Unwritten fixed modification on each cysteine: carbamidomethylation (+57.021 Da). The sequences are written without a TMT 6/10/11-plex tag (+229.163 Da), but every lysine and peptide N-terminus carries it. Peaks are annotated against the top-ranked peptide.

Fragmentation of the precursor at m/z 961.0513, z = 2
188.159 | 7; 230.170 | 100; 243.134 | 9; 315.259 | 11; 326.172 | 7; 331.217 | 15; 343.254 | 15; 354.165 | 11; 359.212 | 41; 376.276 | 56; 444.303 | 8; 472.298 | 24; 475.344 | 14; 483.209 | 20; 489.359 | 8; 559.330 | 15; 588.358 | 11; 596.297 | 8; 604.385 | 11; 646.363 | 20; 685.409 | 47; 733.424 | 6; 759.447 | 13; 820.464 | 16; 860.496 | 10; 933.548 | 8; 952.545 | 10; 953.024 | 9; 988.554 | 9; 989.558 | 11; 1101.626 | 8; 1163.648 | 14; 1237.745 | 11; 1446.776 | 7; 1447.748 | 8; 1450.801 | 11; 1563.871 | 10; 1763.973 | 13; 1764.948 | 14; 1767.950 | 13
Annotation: 376.276 (y1), 475.344 (y2), 604.385 (y3), 733.424 (y4), 820.464 (y5), 933.548 (y6), 359.212 (b1), 472.298 (b2), 559.330 (b3), 646.363 (b4), 759.447 (b5), 860.496 (b6), 988.554 (b7), 1101.626 (b8), 331.217 (a1), 444.303 (a2), 952.545 (prec-17(2+)), 230.170 (intact tag), 989.558 (b7+i)
Rank 1: EISSLTQLSEEVK
Reliability: confident, 99%
Modifications: only the fixed ones; Intensity explained: 60%; Backbone bonds with an ion: 12 of 12; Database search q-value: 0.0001; Observed mass: 1920.088 Da

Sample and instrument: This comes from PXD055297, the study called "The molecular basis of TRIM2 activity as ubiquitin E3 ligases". Species in the dataset: Homo sapiens and Mus musculus. Sample conditions: method: TMT isobaric labelling, high pH reversed-phase fractionation, nanoLC-MS/MS DDA; fraction: fraction 11. Enzyme: trypsin. Fragmented by HCD.